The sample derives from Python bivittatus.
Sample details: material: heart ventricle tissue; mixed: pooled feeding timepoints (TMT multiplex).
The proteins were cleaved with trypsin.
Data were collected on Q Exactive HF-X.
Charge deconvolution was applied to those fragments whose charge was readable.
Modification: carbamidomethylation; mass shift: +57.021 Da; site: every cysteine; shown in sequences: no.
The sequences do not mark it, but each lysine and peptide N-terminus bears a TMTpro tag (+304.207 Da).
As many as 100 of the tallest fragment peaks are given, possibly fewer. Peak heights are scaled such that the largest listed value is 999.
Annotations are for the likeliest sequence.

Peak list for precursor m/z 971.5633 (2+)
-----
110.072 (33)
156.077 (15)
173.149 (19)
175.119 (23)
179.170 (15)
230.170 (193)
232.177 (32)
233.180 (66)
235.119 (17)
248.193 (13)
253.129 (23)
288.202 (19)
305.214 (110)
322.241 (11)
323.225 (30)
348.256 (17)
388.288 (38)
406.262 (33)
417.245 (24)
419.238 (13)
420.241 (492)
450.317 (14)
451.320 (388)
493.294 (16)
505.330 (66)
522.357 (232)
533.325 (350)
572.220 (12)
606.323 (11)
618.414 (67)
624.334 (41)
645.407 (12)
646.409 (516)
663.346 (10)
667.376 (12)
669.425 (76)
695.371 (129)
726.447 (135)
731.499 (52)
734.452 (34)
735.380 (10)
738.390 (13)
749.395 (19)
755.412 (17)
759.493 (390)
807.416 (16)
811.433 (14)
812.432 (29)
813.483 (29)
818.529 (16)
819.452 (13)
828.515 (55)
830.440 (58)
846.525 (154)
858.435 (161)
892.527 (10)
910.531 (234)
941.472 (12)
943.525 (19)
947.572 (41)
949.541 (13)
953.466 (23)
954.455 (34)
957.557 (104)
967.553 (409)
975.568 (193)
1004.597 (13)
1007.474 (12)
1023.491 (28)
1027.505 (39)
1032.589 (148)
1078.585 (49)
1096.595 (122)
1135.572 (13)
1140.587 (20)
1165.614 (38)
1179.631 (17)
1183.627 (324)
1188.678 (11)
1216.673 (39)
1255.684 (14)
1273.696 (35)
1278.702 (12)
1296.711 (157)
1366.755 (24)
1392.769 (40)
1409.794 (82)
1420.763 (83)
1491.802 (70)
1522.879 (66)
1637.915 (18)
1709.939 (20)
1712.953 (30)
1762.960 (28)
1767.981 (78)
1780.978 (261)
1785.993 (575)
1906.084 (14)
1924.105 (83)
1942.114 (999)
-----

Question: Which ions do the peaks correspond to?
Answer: y1 +K = 451.32 | y2 +A = 522.36 | y3 +F = 669.43 | y4 +G = 726.45 | y5 +S = 813.48 | y6 +P = 910.53 | y7 +G = 967.55 | y8 +E = 1096.60 | y9 +S = 1183.63 | y10 +L = 1296.71 | y11 +L = 1409.79 | y12 +I = 1522.88 | b1 +D = 420.24 | b2 +I = 533.33 | b3 +L = 646.41 | b4 +L = 759.49 | b5 +S = 846.53 | b6 +E = 975.57 | b7 +G = 1032.59 | b9 +PS = 1216.67 | b10 +G = 1273.70 | b11 +F = 1420.76 | b12 +A = 1491.80 | y6-H2O = 892.53 | y7-H2O = 949.54 | y8-H2O = 1078.59 | y9-H2O = 1165.61 | y10-H2O = 1278.70 | y11-NH3 = 1392.77 | b5-H2O = 828.52 | b6-H2O = 957.56 | b10-H2O = 1255.68 | a2 = 505.33 | a3 = 618.41 | a4 = 731.50 | a5 = 818.53 | a6 = 947.57 | a7 = 1004.60 | a9 = 1188.68 | p = 1942.11 | tag ion = 305.21

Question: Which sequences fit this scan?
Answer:
1. DILLSEGPSGFAK (almost certain, 99%)